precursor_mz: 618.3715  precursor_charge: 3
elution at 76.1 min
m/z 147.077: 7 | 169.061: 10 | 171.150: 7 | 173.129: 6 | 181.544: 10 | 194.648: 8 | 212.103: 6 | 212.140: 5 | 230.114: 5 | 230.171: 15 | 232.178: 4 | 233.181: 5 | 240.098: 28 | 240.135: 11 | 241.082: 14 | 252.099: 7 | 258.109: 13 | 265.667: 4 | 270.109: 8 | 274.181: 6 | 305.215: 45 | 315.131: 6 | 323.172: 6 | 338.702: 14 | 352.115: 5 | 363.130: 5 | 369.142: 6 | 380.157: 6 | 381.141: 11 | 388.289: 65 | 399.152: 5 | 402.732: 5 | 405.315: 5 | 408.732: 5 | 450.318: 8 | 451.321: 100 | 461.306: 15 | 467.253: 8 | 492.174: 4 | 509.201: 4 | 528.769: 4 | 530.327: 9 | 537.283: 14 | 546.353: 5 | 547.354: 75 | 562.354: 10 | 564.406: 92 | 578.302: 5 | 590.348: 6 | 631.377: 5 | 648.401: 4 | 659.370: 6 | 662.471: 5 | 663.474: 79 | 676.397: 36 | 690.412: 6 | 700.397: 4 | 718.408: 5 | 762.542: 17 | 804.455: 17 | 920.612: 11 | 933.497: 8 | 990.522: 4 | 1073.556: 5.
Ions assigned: 451.321 -> y1; 564.406 -> y2; 663.474 -> y3; 762.542 -> y4; 920.612 -> y6; 547.354 -> b2; 274.181 -> b2^2; 676.397 -> b3; 338.702 -> b3^2; 804.455 -> b4; 402.732 -> b4^2; 933.497 -> b5; 467.253 -> b5^2; 990.522 -> b6; 530.327 -> b2-NH3; 265.667 -> b2-NH3^2; 659.370 -> b3-NH3; 1073.556 -> b7-H2O; 537.283 -> b7-H2O^2; 648.401 -> a3; 230.114 -> int. EQ-CO; 240.098 -> int. EQ-H2O; 258.109 -> int. EQ; 315.131 -> int. QEG; 562.354 -> int. K[TMTpro]E; 690.412 -> int. K[TMTpro]EQ; 305.215 -> tag ion
Assignment: NK[TMTpro]EQEGTVVLK[TMTpro]
Conf.: near certain, 99%
Calculated mass: 1852.0915 Da | Mass error: +0.6 ppm | Bond coverage: 9 of 10 | Protein's organism: Mus musculus | Observed mass: 1852.093 Da | Order not shown by the fragments: N1-K2

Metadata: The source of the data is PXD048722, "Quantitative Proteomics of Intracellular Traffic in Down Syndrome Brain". Material from Mus musculus was analysed. Conditions of this sample: strain: Ts65Dn x B6C3F1 offspring; material: cerebral cortex synaptic fraction; extract: Triton-insoluble synaptic fraction. The enzyme used for digestion was trypsin. Instrument used: Orbitrap Fusion.